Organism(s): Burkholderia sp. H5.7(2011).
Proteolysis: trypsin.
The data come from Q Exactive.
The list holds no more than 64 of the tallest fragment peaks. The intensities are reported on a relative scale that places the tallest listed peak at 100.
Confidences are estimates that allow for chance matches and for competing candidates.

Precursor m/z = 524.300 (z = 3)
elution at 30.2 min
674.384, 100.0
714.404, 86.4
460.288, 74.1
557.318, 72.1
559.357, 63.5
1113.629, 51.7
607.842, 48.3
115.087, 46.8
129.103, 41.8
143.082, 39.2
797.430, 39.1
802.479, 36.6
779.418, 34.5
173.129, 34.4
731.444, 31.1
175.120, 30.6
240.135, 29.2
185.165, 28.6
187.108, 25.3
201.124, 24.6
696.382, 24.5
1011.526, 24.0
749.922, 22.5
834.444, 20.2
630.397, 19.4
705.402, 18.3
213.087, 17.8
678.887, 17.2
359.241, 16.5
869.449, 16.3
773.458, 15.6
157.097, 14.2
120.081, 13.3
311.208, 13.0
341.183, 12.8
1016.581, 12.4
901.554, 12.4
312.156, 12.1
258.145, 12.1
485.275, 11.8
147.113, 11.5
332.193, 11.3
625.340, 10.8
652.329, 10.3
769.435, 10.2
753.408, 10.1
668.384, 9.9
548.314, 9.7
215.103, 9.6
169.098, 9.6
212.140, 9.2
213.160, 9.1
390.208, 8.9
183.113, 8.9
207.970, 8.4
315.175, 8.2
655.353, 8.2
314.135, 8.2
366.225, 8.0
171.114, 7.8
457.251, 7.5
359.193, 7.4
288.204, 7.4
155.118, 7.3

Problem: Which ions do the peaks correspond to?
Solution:
129.103: a2
147.113: y1
157.097: b2
171.114: internal VA
187.108: internal DV-CO
201.124: y2-NH3
213.087: internal PD
215.103: internal DV
240.135: b3-H2O
258.145: b3
312.156: internal PDV
314.135: internal TPD
332.193: y3
359.193: internal GTVT
366.225: y7^2
460.288: y4
548.314: y11-H2O^2
557.318: y11^2
559.357: y5
607.842: y12^2
630.397: y6
652.329: b7-H2O
731.444: y7
802.479: y8
901.554: y9
1016.581: y10
1113.629: y11

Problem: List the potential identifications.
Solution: {"VGTVTPDVATAVKNAK": "confident, 99%"}

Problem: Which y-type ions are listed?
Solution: y1, y3, y4, y5, y6, y7, y8, y9, y10, y11 and y12.

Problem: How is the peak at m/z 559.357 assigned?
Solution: The ion y5 accounts for m/z 559.357: the last 5 residues (VKNAK), charge 1+.

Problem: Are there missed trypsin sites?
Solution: After K13; 1 in total.

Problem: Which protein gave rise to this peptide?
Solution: Large ribosomal subunit protein uL1 (rplA, A0AA88Z7B5, Burkholderia cepacia), residues 142 to 157 (shared; other genes: 1).